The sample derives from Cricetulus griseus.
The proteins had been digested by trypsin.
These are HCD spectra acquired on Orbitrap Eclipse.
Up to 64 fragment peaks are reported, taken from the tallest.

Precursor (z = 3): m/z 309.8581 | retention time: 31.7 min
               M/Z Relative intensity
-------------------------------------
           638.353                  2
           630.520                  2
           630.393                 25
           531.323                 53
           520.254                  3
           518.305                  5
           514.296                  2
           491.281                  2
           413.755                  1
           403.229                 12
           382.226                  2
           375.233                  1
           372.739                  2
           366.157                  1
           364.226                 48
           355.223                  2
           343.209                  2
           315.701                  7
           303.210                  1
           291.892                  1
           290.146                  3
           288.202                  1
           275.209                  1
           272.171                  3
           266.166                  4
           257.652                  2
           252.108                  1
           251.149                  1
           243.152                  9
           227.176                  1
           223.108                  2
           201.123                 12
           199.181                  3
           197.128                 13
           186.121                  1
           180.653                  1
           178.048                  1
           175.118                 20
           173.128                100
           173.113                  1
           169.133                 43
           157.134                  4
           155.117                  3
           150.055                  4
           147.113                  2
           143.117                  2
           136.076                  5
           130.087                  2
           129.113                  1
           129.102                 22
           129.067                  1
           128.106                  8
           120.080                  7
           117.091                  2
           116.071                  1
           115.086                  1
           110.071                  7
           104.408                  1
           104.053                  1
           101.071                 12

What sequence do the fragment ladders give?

At charge 3+, a precursor m/z of 309.8581 gives a neutral mass of 926.552 Da.

y ladder, starting at 19.018 for water plus a proton, read from the C-terminus:
y1 175.118: +156.100 = R
y2 290.146: +115.028 = D
y3 403.229: +113.083 = L/I
y4 531.323: +128.094 = K
y5 630.393: +99.070 = V
MH+ - last y ion: 297.17 = a gap of unknown composition

Partial sequence: (297.17 Da)VKLDR. Read L as L or I.

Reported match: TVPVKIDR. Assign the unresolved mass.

TVP weighs 297.169, for the gap of 297.17.
Calculated mass 926.555 Da; observed 926.552 Da.

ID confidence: 99%
Assignments: y1 175.118; y2 290.146; y3 403.229; y4 531.323; y4++ 266.166; y5 630.393; y5++ 315.701; y6++ 364.226; y6+++ 243.152; y7++ 413.755; b2 201.123; y4-NH3 514.296; y4-NH3++ 257.652; y6-H2O++ 355.223; a2 173.128; internal-VP-CO 169.133; internal-VP 197.128; immonium R 129.113